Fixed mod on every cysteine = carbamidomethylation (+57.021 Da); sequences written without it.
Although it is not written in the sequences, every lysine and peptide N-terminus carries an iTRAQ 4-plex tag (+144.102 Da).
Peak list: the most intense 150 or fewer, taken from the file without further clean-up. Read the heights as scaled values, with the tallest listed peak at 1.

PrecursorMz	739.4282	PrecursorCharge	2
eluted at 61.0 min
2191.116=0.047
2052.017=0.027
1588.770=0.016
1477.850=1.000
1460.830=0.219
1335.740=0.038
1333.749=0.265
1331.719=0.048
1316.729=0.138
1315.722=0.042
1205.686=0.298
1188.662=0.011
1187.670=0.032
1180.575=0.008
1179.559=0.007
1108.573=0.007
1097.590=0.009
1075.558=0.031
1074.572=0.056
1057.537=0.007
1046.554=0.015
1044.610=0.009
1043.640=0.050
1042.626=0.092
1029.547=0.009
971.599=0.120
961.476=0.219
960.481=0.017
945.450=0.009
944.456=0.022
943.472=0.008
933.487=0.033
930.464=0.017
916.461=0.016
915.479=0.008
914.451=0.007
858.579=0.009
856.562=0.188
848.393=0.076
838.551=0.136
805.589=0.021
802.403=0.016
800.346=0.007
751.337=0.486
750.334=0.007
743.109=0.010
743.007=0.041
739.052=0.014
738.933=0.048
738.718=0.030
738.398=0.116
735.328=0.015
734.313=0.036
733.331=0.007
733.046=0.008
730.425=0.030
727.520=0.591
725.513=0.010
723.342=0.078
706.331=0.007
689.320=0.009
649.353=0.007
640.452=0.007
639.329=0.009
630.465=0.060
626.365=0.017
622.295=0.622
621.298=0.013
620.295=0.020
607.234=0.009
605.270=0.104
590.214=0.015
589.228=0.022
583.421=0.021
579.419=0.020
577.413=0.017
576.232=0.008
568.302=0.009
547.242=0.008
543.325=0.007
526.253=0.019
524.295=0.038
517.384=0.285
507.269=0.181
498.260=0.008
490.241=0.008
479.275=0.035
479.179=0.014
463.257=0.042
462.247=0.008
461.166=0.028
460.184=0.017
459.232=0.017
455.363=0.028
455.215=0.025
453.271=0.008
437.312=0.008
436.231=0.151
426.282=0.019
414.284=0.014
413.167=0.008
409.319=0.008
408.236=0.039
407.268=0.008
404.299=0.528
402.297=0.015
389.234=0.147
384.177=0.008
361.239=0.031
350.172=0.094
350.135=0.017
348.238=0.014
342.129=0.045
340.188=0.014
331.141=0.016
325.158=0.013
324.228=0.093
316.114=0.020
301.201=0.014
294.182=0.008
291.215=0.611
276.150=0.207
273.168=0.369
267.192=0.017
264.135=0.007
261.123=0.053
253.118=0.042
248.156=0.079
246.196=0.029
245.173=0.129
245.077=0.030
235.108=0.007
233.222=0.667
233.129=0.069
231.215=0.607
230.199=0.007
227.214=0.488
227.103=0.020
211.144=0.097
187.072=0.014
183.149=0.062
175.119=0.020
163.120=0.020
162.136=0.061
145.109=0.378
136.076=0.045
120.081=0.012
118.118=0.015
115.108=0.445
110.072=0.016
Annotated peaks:
ion	m/z
y1	291.215
y2	404.299
y3	517.384
y4	630.465
y5	727.520
y6	856.562
y8	1042.626
y9	1205.686
b1	273.168
b2	436.231
b3	507.269
b4	622.295
b5	751.337
b6	848.393
b7	961.476
y6-H2O	838.551
y9-H2O	1187.670
b3-NH3	490.241
b4-NH3	605.270
b5-H2O	733.331
b5-NH3	734.313
b7-H2O	943.472
b7-NH3	944.456
b8-NH3	1057.537
a1	245.173
a2	408.236
a3	479.275
a5	723.342
precursor-H2O++	730.425
precursor	1477.850
PL-CO internal	183.149
AD internal	187.072
PL internal	211.144
EP internal	227.103
YA internal	235.108
DE internal	245.077
ADE internal	316.114
PLL internal	324.228
EPL internal	340.188
DEP internal	342.129
YAD internal	350.135
ADEP internal	413.167
PLLL internal	437.312
EPLL internal	453.271
DEPL internal	455.215
YADE internal	479.179
immonium Y	136.076
cleaved tag	145.109
reporter ion	115.108
First choice: QYADEPLLLK (prob. 99%)
Modifications: only the fixed ones; Formula: C63[13C]6H112N14[15N]2O19; Monoisotopic mass: 1476.8432 Da; Intensity explained: 61%; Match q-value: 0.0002; Neutral mass: 1476.842 Da; Residues the ladder does not order: none

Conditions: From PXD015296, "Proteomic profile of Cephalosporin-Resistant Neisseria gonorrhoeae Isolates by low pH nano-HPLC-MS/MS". The analysed material came from Neisseria gonorrhoeae. The study compares the whole-cell proteomes of three extended-spectrum cephalosporin-resistant Neisseria gonorrhoeae clinical isolates with the susceptible reference strain ATCC 49226 to explore resistance mechanisms. All four strains were labelled with iTRAQ 4plex, mixed, and fractionated by high-pH reversed-phase chromatography before low-pH nano-LC-MS/MS. Experimental condition: material: cells; medium: GC agar; time: 20 h growth; extract: whole-cell lysate, tryptic peptides; itraq channels: reference strain ATCC 49226 (114) and three cephalosporin-resistant clinical isolates (115, 116, 117). Cleavage enzyme: trypsin. What were the spectra measured on? Q Exactive.